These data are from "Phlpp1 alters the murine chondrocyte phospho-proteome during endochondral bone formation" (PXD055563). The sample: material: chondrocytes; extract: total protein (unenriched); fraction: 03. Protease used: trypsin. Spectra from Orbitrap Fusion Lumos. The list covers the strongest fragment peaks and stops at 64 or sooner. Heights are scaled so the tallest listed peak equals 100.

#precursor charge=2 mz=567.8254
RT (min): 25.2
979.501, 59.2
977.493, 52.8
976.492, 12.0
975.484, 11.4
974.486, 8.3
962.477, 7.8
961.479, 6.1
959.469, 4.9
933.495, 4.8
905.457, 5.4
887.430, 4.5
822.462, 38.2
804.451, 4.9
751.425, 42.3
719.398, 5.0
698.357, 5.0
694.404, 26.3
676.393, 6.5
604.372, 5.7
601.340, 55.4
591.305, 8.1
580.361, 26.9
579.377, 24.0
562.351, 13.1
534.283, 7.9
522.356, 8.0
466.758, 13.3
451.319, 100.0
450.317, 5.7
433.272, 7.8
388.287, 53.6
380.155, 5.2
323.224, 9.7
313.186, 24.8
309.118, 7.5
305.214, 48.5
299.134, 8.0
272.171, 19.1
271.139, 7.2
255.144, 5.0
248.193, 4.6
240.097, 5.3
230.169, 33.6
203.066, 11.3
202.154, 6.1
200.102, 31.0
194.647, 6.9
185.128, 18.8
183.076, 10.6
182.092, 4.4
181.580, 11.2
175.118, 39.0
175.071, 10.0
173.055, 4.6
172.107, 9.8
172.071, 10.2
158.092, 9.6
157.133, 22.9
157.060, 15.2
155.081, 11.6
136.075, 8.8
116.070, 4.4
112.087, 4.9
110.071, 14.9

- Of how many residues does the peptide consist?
  It contains 8 residues.

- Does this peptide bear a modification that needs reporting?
  Yes, modified as follows: a TMTpro tag on K8.

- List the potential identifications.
  1. LAQAGNEK(tmtpro) (0.99)

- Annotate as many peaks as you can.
  y1 451.319
tag ion 305.214
y4 751.425
y5 822.462
y2 580.361
y3 694.404
b3 313.186
a2 157.133
b2 185.128
y6-H2O²⁺ 466.758
y2-H2O 562.351
int AQA 271.139
y3-H2O 676.393
y5-H2O 804.451
y6-NH3 933.495

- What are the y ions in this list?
  y1, y2, y3, y4 and y5.